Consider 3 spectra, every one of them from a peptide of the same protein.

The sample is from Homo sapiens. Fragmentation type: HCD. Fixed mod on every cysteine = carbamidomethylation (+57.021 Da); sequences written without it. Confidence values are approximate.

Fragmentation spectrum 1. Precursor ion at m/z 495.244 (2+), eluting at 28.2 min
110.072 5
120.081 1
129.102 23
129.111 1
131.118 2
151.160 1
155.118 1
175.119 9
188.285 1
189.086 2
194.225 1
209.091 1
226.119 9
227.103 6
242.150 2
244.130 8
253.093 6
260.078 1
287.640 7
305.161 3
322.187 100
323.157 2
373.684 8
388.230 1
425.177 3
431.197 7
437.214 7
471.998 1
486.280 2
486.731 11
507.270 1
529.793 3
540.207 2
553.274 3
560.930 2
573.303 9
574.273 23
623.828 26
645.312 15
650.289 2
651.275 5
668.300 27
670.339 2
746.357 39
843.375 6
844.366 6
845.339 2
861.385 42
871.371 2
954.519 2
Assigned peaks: 175.119 = y1+ +R | 322.187 = y2+ +F | 437.214 = y3+ +D | 574.273 = y4+ +H | 287.640 = y4++ | 645.312 = y5+ +A | 323.157 = y5++ | 746.357 = y6+ +T | 373.684 = y6++ | 861.385 = y7+ +D | 431.197 = y7++ | 244.130 = b2+ +KD | 553.274 = b5+ +TAH | 668.300 = b6+ +D | 305.161 = y2-NH3+ | 843.375 = y7-H2O+ | 844.366 = y7-NH3+ | 226.119 = b2-H2O+ | 227.103 = b2-NH3+ | 650.289 = b6-H2O+ | 651.275 = b6-NH3+ | 486.731 = precursor-NH3++ | 253.093 = internal HD | 425.177 = internal DTAH | 110.072 = imm(H) | 120.081 = imm(F)
Candidate: KDTAHDFR
Conf.: secure

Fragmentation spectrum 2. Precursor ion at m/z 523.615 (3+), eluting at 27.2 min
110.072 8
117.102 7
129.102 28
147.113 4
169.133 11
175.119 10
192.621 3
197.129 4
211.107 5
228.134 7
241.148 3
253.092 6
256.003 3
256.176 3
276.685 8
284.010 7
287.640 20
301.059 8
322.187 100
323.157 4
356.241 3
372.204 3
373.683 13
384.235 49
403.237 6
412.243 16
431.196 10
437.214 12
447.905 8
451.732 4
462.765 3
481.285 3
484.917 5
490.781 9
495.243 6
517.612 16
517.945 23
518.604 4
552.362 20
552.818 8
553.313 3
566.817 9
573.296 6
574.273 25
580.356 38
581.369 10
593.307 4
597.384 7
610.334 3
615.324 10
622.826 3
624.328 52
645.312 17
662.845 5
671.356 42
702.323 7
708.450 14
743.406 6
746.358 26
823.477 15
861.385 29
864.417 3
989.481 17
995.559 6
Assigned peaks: 175.119 = y1+ +R | 322.187 = y2+ +F | 437.214 = y3+ +D | 574.273 = y4+ +H | 287.640 = y4++ | 645.312 = y5+ +A | 323.157 = y5++ | 746.358 = y6+ +T | 373.683 = y6++ | 861.385 = y7+ +D | 431.196 = y7++ | 989.481 = y8+ +K | 495.243 = y8++ | 593.307 = y10++ +PV | 256.176 = b2+ +RV | 384.235 = b3+ +Q | 192.621 = b3++ | 481.285 = b4+ +P | 241.148 = b4++ | 580.356 = b5+ +V | 708.450 = b6+ +K | 823.477 = b7+ +D | 412.243 = b7++ | 462.765 = b8++ +T | 995.559 = b9+ +A | 566.817 = b10++ +H | 624.328 = b11++ +D | 403.237 = b7-H2O++ | 615.324 = b11-H2O++ | 356.241 = a3+ | 552.362 = a5+ | 517.612 = precursor-H2O+++ | 169.133 = internal PV-CO | 197.129 = internal PV | 228.134 = internal VQ | 253.092 = internal HD | 110.072 = imm(H) | 517.945 = precursor-H2O+++ isotope
Candidate: RVQPVKDTAHDFR
Conf.: secure

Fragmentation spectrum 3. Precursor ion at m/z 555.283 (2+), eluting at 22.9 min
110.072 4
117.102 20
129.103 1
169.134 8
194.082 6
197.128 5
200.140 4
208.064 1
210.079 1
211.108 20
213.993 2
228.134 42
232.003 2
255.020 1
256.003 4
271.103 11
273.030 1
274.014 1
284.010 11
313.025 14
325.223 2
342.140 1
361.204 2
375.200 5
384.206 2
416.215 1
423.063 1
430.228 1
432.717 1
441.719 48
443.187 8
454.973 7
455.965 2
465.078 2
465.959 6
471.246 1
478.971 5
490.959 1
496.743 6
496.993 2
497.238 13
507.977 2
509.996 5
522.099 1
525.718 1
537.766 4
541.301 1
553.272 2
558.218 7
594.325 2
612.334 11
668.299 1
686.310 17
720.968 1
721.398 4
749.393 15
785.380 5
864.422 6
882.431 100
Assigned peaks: 271.103 = y2+ +HD | 342.140 = y3+ +A | 443.187 = y4+ +T | 558.218 = y5+ +D | 686.310 = y6+ +K | 785.380 = y7+ +V | 882.431 = y8+ +P | 441.719 = y8++ | 228.134 = b2+ +VQ | 668.299 = y6-H2O+ | 864.422 = y8-H2O+ | 432.717 = y8-H2O++ | 496.743 = y9-H2O++ | 497.238 = y9-NH3++ | 211.108 = b2-NH3+ | 200.140 = a2+ | 169.134 = internal PV-CO | 197.128 = internal PV | 325.223 = internal PVK | 416.215 = internal KDTA | 541.301 = internal PVKDT | 612.334 = internal PVKDTA | 110.072 = imm(H)
Candidate: VQPVKDTAHD
Conf.: secure

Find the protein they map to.
E3 ubiquitin-protein ligase TRIM35 (TRIM35, Q9UPQ4).

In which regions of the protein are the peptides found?
RVQPVKDTAHDFR (133-145), VQPVKDTAHD (134-143), KDTAHDFR (138-145).

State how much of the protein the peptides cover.
Covered: 13 of 493 residues = 3%.